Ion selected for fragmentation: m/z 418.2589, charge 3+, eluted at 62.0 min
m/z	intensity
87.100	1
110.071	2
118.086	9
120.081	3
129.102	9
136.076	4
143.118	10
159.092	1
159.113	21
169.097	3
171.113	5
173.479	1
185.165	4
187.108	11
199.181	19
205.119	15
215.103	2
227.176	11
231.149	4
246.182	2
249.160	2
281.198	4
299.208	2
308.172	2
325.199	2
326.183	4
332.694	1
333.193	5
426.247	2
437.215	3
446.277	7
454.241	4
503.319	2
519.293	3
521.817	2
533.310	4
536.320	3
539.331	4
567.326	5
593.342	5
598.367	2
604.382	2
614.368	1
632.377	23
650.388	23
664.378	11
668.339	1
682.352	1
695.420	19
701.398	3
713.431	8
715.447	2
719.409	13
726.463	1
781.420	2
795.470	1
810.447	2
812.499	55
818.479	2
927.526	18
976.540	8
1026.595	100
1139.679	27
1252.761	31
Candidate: IIVDPARELKV - high
Modified residues: none
Molecular formula: C57H101N15O16
Calculated mass: 1251.7551 Da
Precursor mass error: -0.2 ppm
Backbone bonds with an ion: 7 of 10
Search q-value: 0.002
Taxon: Homo sapiens
Neutral mass: 1251.755 Da
Peak identities: y1 (118.086), internal PA (169.097), internal VD-CO (187.108), a2 (199.181), internal VD (215.103), b2 (227.176), y2 (246.182), internal PAR (325.199), internal PARE (454.241), internal PAREL (567.326), internal PARELK (695.420), y6 (715.447), y7-NH3 (795.470), y7 (812.499), y8 (927.526), y9 (1026.595), y10 (1139.679), precursor (1252.761)

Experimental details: Derived from Homo sapiens. Sample conditions: run type: fraction series; strain: SK-N-MC expressing HLA-A*02:01; material: cells; health: Ewing sarcoma; treatment: untreated; extract: HLA class I peptides (bb7.2 immunoprecipitation); fraction: 3. These peptides were analyzed without prior protease digestion. Spectrometer: Orbitrap Fusion.